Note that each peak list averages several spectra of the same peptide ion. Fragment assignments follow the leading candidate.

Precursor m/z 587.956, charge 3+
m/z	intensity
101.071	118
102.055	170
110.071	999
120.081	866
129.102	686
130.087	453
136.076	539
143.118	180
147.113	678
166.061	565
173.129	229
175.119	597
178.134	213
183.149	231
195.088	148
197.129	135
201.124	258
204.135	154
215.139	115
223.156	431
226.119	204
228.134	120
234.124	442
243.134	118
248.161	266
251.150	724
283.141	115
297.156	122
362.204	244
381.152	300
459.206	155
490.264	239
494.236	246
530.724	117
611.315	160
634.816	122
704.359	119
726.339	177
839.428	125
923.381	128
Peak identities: 102.055 = E immonium; 110.071 = H immonium; 120.081 = F immonium; 129.102 = y1-H2O; 130.087 = y1-NH3; 147.113 = y1; 195.088 = int HG; 223.156 = a2; 248.161 = y2; 251.150 = b2; 283.141 = int PAN; 381.152 = int HGGE; 490.264 = y6; 494.236 = b5; 634.816 = y13++; 726.339 = y8; 839.428 = y9
Top candidate: LHGGEPANFLDVGGGATK plus a sodium ion in place of a proton (+21.982 Da), site not determined
Confidence: 90%

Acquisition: Organism: Escherichia coli. Fragmentation mode: HCD.